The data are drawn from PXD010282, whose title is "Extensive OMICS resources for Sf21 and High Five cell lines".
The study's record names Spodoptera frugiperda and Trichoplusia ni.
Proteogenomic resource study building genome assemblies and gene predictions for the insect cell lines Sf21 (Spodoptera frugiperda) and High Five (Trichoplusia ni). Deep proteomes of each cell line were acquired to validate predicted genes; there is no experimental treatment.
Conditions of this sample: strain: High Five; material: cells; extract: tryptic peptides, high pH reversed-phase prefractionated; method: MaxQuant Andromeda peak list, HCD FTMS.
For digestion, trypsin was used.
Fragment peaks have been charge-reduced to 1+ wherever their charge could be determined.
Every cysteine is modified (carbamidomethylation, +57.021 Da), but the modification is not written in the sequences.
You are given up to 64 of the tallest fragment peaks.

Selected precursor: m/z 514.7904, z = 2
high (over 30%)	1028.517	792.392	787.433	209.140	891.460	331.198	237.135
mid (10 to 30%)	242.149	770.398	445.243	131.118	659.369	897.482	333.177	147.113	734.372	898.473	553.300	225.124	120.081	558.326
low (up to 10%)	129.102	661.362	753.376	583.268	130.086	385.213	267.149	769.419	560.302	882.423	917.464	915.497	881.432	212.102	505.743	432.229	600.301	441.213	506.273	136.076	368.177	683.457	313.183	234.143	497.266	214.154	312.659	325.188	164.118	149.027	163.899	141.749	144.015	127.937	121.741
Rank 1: LQQTINPSK [very strong]
PTMs: none
Formula: C44H77N13O15
Calculated monoisotopic mass: 1027.5662 Da
Backbone bonds with an ion: 8 of 8
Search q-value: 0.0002
Neutral mass: 1027.566 Da
Order not shown by the fragments: none
Ions assigned:
  147.11 y1 +K
  234.14 y2 +S
  331.20 y3 +P
  445.24 y4 +N
  558.33 y5 +I
  659.37 y6 +T
  787.43 y7 +Q
  915.50 y8 +Q
  242.15 b2 +LQ
  129.10 y1-H2O
  130.09 y1-NH3
  313.18 y3-H2O
  769.42 y7-H2O
  770.40 y7-NH3
  385.21 y7-H2O²⁺
  897.48 y8-H2O
  898.47 y8-NH3
  225.12 b2-NH3
  214.15 a2
  506.27 p-NH3²⁺
  325.19 int(INP)